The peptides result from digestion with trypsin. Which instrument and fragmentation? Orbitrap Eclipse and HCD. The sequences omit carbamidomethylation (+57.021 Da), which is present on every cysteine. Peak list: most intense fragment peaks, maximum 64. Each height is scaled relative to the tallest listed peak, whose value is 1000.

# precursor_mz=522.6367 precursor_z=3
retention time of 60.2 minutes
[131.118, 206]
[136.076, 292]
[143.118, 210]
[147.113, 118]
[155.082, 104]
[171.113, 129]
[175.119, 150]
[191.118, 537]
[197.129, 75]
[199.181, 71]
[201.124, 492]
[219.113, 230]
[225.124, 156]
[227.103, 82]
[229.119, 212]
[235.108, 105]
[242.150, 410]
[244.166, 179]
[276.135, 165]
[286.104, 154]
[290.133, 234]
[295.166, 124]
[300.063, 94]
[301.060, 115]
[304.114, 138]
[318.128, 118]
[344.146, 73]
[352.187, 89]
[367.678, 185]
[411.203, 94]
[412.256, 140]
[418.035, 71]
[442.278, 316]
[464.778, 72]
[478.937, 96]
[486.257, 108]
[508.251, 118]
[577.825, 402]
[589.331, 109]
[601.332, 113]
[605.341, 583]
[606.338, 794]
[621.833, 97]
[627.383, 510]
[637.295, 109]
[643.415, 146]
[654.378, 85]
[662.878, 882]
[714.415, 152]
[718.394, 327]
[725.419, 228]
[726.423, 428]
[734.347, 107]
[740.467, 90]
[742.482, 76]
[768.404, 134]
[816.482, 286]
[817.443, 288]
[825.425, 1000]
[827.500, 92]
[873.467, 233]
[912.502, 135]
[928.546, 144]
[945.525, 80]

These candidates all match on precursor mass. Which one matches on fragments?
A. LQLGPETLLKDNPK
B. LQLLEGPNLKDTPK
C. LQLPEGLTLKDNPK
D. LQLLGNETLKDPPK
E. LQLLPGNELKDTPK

A, i.e. LQLGPETLLKDNPK. Matched b and y fragment ions: 12 for A, 7 for B, 9 for C, 6 for D and 5 for E.

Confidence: confident
Interpreted peaks:
147.113 → y1
225.124 → b2-NH3
242.150 → b2
244.166 → y2
412.256 → b4
464.778 → y8++
577.825 → y10++
601.332 → y5
606.338 → y11++
662.878 → y12++
714.415 → y6
718.394 → y13-NH3++
827.500 → y7
928.546 → y8